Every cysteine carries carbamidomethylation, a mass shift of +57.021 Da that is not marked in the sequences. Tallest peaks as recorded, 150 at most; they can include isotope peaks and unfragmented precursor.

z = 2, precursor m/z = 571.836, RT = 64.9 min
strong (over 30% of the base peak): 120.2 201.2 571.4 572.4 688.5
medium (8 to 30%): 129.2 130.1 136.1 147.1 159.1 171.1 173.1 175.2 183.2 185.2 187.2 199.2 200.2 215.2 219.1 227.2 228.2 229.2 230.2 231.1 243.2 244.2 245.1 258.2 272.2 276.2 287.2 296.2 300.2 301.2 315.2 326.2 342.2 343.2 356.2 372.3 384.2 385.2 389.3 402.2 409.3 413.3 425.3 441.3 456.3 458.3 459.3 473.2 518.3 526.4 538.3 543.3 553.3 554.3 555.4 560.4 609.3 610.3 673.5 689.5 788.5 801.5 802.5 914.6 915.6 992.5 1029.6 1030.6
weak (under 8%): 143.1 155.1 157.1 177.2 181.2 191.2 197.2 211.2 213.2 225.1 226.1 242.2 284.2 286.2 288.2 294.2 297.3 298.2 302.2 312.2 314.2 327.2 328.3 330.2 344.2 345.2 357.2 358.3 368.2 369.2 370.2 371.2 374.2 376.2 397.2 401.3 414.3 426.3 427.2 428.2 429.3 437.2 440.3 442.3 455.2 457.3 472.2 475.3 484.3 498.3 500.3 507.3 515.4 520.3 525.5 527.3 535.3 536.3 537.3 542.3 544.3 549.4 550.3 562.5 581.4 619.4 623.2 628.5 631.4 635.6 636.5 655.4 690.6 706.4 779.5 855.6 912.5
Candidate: LDILGLEIEK
Conf.: firm
Competing matches: none close
Molecular formula: C52H91N11O17
Calculated monoisotopic mass: 1141.6594 Da
Intensity explained: 21%
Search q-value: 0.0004
Taxon: Exaiptasia diaphana
Precursor neutral mass: 1141.657 Da
What each peak is: y6 at 688.5 | a2 at 201.2 | b2 at 229.2 | y7 at 801.5 | y1-H2O at 129.2 | b3 at 342.2 | y7 13C at 802.5 | y6 13C at 689.5 | y8 at 914.6 | y1 at 147.1 | y9 at 1029.6 | y3 at 389.3 | y8 13C at 915.6 | y2 at 276.2 | y4 at 518.3 | y9 13C at 1030.6 | y2-H2O at 258.2 | y3-NH3 at 372.3 | a3 at 314.2 | y4-H2O at 500.3 | y5 at 631.4

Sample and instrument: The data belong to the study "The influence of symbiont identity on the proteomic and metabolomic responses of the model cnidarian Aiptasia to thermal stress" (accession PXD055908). The sample was prepared from Exaiptasia diaphana. Sample conditions: material: host tissue fraction (symbionts removed). The peptides come from proteins digested with trypsin. Run on Orbitrap Fusion Lumos, fragmented with HCD. Fragment m/z values are accurate only to about 0.5.